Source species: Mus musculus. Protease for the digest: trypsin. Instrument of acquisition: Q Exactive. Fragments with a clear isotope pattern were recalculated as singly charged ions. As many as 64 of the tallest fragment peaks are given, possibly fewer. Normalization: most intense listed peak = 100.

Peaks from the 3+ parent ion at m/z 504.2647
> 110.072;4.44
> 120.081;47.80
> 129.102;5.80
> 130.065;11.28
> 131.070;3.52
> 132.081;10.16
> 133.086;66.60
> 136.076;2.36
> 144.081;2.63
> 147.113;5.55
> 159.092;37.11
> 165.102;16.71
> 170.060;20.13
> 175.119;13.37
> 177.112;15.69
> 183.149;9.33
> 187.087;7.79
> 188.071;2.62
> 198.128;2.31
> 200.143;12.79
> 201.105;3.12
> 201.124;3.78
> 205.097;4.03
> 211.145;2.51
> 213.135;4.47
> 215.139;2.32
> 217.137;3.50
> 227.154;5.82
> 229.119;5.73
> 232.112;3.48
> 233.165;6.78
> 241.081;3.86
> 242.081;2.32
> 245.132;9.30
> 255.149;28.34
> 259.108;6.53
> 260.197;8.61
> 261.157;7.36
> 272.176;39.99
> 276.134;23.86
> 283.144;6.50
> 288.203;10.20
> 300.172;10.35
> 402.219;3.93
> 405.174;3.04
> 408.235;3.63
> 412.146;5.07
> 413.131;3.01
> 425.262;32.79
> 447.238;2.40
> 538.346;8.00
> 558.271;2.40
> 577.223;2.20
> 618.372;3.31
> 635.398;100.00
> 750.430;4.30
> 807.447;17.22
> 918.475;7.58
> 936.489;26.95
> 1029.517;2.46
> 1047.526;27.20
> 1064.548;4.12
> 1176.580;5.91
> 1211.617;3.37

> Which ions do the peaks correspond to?
175.12,y1 +R
288.20,y2 +L
425.26,y3 +H
213.14,y3++
538.35,y4 +I
635.40,y5 +P
750.43,y6 +D
807.45,y7 +G
936.49,y8 +E
1064.55,y9 +Q
1211.62,y10 +F
300.17,b2 +WL
447.24,b3 +F
408.24,y3-NH3
618.37,y5-NH3
918.48,y8-H2O
1047.53,y9-NH3
558.27,b4-NH3
272.18,a2
183.15,internal PI-CO
211.15,internal PI
233.17,internal LF-CO
261.16,internal LF
276.13,internal FQ
405.17,internal FQE
110.07,immonium H
120.08,immonium F
159.09,immonium W

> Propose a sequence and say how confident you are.
  WLFQEGDPIHLR (very strong, 99%)

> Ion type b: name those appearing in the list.
b2 and b3.

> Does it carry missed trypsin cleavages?
Missed cleavages: none.